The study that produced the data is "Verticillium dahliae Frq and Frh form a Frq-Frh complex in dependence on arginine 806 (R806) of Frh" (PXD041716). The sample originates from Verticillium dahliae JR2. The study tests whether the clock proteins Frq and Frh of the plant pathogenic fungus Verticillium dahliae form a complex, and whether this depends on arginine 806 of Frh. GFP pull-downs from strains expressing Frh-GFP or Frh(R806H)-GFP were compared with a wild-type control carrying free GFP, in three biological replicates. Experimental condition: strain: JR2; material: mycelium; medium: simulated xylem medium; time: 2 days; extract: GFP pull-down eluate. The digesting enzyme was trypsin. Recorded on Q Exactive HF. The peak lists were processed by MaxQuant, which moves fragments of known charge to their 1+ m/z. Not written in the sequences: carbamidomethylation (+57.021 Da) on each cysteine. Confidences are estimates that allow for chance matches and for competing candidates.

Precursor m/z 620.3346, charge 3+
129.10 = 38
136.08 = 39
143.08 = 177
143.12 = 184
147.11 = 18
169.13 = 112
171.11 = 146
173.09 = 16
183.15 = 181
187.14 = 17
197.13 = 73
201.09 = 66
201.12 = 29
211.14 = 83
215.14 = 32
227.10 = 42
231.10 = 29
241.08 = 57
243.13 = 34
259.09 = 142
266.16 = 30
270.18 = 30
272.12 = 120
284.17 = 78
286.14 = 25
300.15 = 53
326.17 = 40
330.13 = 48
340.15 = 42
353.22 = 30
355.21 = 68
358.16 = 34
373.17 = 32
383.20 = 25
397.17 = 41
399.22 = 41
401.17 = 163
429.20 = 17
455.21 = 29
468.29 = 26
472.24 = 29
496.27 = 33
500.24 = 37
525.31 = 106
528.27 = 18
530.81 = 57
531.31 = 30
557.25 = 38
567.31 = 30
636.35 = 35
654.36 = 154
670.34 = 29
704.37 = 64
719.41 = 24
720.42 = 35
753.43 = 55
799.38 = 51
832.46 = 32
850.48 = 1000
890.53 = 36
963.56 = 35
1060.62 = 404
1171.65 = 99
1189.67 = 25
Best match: AAEEVGIEPLPVEGIAHK [confident]
Modifications: none
Elemental formula: C83H135N21O27
Calculated mass: 1857.9836 Da
Precursor mass error: -0.9 ppm
Protein match: Lysine--tRNA ligase (BJF96_g2859, A0A2J8CAE0)
Residues: 595-612
Order not shown by the fragments: none
Identified fragments: 850.48 is y8 | 1060.62 is y10 | 143.12 is internal-GI-CO | 183.15 is internal-PL-CO | 143.08 is b2 | 401.17 is b4 | 654.36 is y6 | 171.11 is internal-GI | 259.09 is internal-EE | 272.12 is b3 | 169.13 is internal-PV-CO | 525.31 is y5 | 1171.65 is y11-H2O | 211.14 is internal-PL | 284.17 is y2 | 197.13 is internal-PV | 355.21 is y3 | 201.09 is internal-AE | 241.08 is internal-EE-H2O | 530.81 is y10^2 | 753.43 is y7 | 300.15 is internal-GIE | 799.38 is b8 | 330.13 is internal-AEE | 340.15 is internal-EEV-H2O | 227.10 is internal-EP | 399.22 is internal-EVGI | 326.17 is internal-PVE | 129.10 is y1-H2O | 557.25 is b6 | 500.24 is b5 | 636.35 is y6-H2O | 963.56 is y9 | 243.13 is internal-IE | 358.16 is internal-EEV | 496.27 is internal-PVEGI | 373.17 is a4 | 215.14 is internal-IE-CO | 832.46 is y8-H2O | 567.31 is internal-PVEGIA | 266.16 is y2-H2O | 270.18 is internal-VGI | 231.10 is internal-EE-CO | 472.24 is a5 | 670.34 is b7 | 468.29 is y4 | 286.14 is internal-EVG | 1189.67 is y11 | 147.11 is y1 | 429.20 is internal-AEEV | 173.09 is internal-AE-CO